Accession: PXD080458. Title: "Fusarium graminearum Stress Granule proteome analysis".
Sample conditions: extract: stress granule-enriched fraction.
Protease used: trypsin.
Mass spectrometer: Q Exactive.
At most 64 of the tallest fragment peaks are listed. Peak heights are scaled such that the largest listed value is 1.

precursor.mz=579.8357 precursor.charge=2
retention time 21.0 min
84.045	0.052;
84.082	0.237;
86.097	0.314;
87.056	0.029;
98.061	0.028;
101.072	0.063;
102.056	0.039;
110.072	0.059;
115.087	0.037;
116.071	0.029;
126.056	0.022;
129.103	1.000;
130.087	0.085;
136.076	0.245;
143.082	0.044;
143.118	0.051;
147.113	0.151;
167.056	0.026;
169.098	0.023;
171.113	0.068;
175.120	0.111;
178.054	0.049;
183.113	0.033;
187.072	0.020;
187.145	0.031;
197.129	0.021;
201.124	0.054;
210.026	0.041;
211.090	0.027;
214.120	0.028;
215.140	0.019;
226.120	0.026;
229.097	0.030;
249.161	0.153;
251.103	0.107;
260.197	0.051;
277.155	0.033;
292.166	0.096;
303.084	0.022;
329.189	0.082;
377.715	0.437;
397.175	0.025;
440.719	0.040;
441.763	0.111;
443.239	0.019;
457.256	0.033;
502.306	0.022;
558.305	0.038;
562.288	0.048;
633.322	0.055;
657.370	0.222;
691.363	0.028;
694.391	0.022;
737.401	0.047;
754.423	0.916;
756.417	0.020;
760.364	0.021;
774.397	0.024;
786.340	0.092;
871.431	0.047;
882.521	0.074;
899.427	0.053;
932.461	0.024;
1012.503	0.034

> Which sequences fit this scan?
#1 LYKPPQSVAR (0.99)

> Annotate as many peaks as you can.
{"imm(Q-NH3)": 84.05, "imm(K-NH3)": 84.08, "imm(L/I)": 86.10, "imm(Q)": 101.07, "imm(Y)": 136.08, "internal VA-CO": 143.12, "internal VA": 171.11, "y1": 175.12, "internal PQ": 226.12, "a2": 249.16, "b2": 277.16, "internal YK": 292.17, "y6^2": 329.19, "y7^2": 377.72, "y8^2": 441.76, "b4": 502.31, "y6": 657.37, "y7-NH3": 737.40, "y7": 754.42, "y8": 882.52}

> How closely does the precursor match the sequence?
Calculated m/z 579.8351 implies an error of +1.0 ppm.

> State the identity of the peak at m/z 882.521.
The signal at m/z 882.521 is annotated y8: the last 8 residues (KPPQSVAR), charge 1+.